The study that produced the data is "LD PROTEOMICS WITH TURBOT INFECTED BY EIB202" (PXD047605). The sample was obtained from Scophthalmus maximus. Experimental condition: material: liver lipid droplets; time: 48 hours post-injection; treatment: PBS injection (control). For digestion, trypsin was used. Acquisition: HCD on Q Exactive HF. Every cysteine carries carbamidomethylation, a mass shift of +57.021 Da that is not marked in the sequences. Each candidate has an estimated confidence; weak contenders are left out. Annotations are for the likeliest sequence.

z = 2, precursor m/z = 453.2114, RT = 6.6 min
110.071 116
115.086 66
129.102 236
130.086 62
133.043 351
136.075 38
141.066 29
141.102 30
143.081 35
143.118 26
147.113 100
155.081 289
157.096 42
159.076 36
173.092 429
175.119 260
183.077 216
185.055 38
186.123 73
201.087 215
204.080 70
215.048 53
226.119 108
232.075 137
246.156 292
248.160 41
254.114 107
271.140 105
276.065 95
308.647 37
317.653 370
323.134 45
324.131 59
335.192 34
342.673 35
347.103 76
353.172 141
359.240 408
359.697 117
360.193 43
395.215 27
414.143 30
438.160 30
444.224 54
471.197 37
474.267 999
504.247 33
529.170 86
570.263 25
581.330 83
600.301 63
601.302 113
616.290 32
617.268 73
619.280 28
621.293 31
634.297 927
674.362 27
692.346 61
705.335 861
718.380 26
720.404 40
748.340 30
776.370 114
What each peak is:
175.12  y1 +R
246.16  y2 +A
359.24  y3 +L
474.27  y4 +D
634.30  y5 +C
317.65  y5 2+
705.34  y6 +A
353.17  y6 2+
776.37  y7 +A
201.09  b2 +EA
616.29  y5-H2O
617.27  y5-NH3
308.65  y5-H2O 2+
183.08  b2-H2O
254.11  b3-H2O
414.14  b4-H2O
529.17  b5-H2O
173.09  a2
115.09  internal AA-CO
143.08  internal AA
204.08  internal AC-CO
232.08  internal AC
276.07  internal CD
347.10  internal ACD
133.04  immonium C(cam)
Top candidate: EAACDLAR (99%)
Chemical formula: C35H60N12O14S; Precursor mass error: +1.1 ppm; Bond coverage: 7 of 7; Cleavage: one end was not made by the enzyme